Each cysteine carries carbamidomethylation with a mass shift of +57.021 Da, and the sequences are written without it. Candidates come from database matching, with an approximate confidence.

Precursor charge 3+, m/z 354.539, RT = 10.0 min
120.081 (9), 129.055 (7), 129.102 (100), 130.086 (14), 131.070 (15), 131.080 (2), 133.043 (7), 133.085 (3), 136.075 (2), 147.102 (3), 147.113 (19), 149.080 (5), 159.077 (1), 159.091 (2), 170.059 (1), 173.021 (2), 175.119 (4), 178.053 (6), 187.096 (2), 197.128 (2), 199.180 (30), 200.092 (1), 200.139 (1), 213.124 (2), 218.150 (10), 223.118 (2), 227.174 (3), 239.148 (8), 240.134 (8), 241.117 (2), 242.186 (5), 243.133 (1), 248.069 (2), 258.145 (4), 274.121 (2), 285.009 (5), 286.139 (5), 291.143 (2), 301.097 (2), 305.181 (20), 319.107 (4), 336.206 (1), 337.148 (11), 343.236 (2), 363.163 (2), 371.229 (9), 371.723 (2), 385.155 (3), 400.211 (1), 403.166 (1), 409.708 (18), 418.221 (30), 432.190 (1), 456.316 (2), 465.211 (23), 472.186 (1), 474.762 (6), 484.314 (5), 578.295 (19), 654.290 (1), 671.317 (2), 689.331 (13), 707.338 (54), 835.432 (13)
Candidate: LIKEICSAK, 99%
Chemical formula: C46H84N12O14S
Assignments:
| m/z | ion |
|---|---|
| 129.102 | y1-H2O |
| 707.338 | y6 |
| 199.180 | a2 |
| 418.221 | y7++ |
| 465.211 | y4 |
| 305.181 | y3 |
| 578.295 | y5 |
| 147.113 | y1 |
| 409.708 | y7-NH3++ |
| 130.086 | y1-NH3 |
| 835.432 | y7 |
| 689.331 | y6-H2O |
| 218.150 | y2 |
| 371.229 | internal IKE |
| 240.134 | internal KE-H2O |
| 133.043 | immonium C(cam) |
| 474.762 | y8++ |
| 484.314 | b4 |
| 242.186 | internal IK |
| 319.107 | internal CSA |
| 258.145 | internal KE |
| 385.155 | internal EIC-H2O |
| 227.174 | b2 |
| 301.097 | internal CSA-H2O |
| 248.069 | internal CS |
| 456.316 | a4 |
| 131.080 | internal SA-CO |
| 274.121 | internal IC |
| 159.077 | internal SA |
| 243.133 | internal EI |
| 403.166 | internal EIC |
| 200.139 | y2-H2O |
| 432.190 | internal ICSA |

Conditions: This one is from Mus musculus. Digestion enzyme: trypsin. How were the spectra acquired? On LTQ Orbitrap Elite, using HCD.